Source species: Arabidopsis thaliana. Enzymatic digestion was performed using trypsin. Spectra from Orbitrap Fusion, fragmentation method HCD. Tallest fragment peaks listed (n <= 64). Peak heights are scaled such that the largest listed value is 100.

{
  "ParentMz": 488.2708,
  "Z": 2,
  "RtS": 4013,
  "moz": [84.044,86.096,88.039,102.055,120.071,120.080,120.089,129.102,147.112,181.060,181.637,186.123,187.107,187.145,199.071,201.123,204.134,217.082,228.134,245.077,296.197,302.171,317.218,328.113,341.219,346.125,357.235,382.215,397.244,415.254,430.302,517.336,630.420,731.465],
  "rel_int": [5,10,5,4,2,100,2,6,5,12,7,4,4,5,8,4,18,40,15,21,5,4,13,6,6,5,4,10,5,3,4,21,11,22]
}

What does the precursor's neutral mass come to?
Mass (neutral) 974.527 Da, computed as (m/z − 1.00728) × 2.

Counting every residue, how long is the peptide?
The peptide has 9 residues.

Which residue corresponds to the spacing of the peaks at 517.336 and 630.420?
Gap: 113.084 | Match: leucine or isoleucine (L/I) | Residue mass: 113.084

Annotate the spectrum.
147.112 y1+ +K, 204.134 y2+ +G, 317.218 y3+ +L, 430.302 y4+ +L, 517.336 y5+ +S, 630.420 y6+ +L, 731.465 y7+ +T, 245.077 b2+ +DE, 346.125 b3+ +T, 129.102 y1-H2O+, 186.123 y2-H2O+, 187.107 y2-NH3+, 357.235 y7-H2O++, 328.113 b3-H2O+, 88.039 a1+, 217.082 a2+, 201.123 int LS, 302.171 int TLS, 415.254 int TLSL, 84.044 immonium E-H2O, 86.096 immonium L/I, 102.055 immonium E

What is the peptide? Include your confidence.
DETLSLLGK (high)

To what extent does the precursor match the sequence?
Compared with the calculated m/z (488.2715), the error amounts to -1.4 ppm.

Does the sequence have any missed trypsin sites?
None were missed.

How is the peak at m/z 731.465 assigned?
The signal at m/z 731.465 corresponds to y7+, namely the last 7 residues (TLSLLGK), charge 1+.

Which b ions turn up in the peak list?
b2 and b3.